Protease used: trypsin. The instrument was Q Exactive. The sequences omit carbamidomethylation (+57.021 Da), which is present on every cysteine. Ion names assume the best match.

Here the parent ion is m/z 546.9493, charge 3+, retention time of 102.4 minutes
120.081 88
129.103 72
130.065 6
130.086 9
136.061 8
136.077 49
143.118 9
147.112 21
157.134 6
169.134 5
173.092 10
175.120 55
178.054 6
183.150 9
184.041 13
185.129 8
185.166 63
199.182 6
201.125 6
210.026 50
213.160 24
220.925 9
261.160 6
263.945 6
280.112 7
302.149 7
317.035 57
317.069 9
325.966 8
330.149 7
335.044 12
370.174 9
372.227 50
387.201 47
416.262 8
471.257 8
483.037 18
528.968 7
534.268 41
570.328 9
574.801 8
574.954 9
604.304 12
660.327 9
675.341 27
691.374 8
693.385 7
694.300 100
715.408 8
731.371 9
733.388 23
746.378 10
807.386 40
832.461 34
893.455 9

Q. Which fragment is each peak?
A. [(175.120, "y1 +R"), (387.201, "y3 +PD"), (534.268, "y4 +F"), (694.300, "y5 +C"), (807.386, "y6 +I"), (570.328, "b5"), (733.388, "b6 +Y"), (832.461, "b7 +V"), (370.174, "y3-NH3"), (185.166, "int(VI-CO)"), (213.160, "int(VI)"), (120.081, "imm F"), (136.077, "imm Y")]

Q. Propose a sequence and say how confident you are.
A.
  AQKLEYVICFPDR, very strong

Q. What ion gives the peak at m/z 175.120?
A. m/z 175.120, ion y1, the last residue (R), charge 1+.

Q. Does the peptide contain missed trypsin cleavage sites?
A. 1, after K3.

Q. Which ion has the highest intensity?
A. m/z: 694.300 | Ion: y5 | Description: the last 5 residues (CFPDR), charge 1+

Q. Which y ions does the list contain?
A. y1, y3, y4, y5 and y6.